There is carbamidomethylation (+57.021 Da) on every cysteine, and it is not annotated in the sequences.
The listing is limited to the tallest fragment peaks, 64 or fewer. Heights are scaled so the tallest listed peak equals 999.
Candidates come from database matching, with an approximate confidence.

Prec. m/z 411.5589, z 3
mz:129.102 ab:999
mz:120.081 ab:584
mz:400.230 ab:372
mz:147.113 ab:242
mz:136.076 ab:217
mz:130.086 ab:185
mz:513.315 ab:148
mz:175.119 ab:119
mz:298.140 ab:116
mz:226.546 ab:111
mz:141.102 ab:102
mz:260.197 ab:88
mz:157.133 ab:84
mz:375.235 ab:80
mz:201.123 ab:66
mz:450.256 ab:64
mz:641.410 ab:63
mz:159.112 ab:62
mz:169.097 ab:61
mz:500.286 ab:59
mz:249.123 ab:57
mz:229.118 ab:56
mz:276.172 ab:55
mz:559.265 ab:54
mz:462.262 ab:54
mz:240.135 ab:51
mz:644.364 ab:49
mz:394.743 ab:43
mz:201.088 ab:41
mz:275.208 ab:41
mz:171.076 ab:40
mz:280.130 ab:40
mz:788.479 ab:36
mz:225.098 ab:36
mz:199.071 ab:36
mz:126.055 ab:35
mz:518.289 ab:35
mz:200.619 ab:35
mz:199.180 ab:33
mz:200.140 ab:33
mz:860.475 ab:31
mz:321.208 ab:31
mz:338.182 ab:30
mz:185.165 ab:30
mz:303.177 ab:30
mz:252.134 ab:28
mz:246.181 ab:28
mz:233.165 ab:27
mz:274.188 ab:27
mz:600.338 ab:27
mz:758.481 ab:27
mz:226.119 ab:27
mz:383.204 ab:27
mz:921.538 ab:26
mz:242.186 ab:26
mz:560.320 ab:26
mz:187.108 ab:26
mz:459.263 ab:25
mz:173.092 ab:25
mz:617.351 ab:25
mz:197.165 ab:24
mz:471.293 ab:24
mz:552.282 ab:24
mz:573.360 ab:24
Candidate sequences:
  ESVEFKLPQR [99%]
Mods: none
Calculated monoisotopic mass: 1231.6561 Da
Intensity explained: 34%
Protein match: Uncharacterized protein (Ferpe_1318, H9UD02)
Protein's organism: Fervidobacterium pennivorans
Labelled peaks: Imm-F (120.081); y1 (175.119); b2-18 (199.071); y3^2 (200.619); b3-18 (298.140); y2 (303.177); y5^2 (321.208); y3-17 (383.204); y6^2 (394.743); y3 (400.230); y7-18^2 (450.256); y7^2 (459.263); y8-17^2 (500.286); y4 (513.315); y5 (641.410); y6 (788.479)

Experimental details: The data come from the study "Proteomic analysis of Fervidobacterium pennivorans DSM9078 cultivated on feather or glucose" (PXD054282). The specimen is from Fervidobacterium pennivorans DSM 9078. The study asks which enzymes the thermophilic anaerobe Fervidobacterium pennivorans DSM 9078 uses to degrade chicken feather keratin. Cells were grown with feather or glucose as the sole carbon source, and both the cellular proteome and the exoproteome were analysed by label-free shotgun proteomics. The sample: strain: DSM 9078; genome: CP003260. Digestion protease: trypsin. MS instrument: Orbitrap Exploris 480.